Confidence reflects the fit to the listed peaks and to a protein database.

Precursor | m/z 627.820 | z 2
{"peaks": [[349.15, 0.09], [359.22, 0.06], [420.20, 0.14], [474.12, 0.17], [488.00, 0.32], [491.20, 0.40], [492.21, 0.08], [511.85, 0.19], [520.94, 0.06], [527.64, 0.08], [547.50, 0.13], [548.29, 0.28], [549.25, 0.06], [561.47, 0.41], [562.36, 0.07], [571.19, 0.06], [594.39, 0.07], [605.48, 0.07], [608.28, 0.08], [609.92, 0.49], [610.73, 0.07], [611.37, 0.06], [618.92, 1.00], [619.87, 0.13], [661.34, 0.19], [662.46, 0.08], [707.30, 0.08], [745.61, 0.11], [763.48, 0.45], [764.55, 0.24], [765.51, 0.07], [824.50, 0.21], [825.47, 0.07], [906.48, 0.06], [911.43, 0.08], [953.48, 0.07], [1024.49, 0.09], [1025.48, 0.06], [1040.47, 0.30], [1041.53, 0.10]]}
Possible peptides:
- LTSEYIQASSR - confident, 99%
PTMs: none | Elemental formula: C53H87N15O20 | Residues whose order the peaks leave open: S9-R11
Fragment annotation: prec-H2O++ = 618.92 | y9 = 1040.47 | y5 = 548.29 | y7 = 824.50 | y9-H2O++ = 511.85 | y6 = 661.34 | y4 = 420.20 | y9 M+1 = 1041.53 | y3 = 349.15 | b6 = 707.30 | y6 M+1 = 662.46 | y8 = 953.48 | b5 = 594.39 | y7 M+1 = 825.47 | y9++ = 520.94 | y10++ = 571.19 | b8 = 906.48 | y5 M+1 = 549.25

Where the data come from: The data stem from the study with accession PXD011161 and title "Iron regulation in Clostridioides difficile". This one is from Clostridioides difficile 050-P50-2011. The study examines how Clostridioides difficile adapts to iron limitation and what role the ferric uptake regulator Fur plays, using transcriptomics, proteomics and metabolomics. Wild type and a fur mutant were grown in minimal medium with low (0.2 µM) or high (15 µM) iron and harvested in exponential phase. Conditions of this sample: material: cells (cytoplasmic proteome); genotype: wild type; treatment: low iron; dose: 0.2 µM iron; time: exponential growth phase; medium: Clostridium difficile minimal medium (CDMM). Proteolysis was carried out with trypsin. Instrument: LTQ Orbitrap Elite, CID. Fragments were measured at unit resolution, so match them within 0.5 m/z.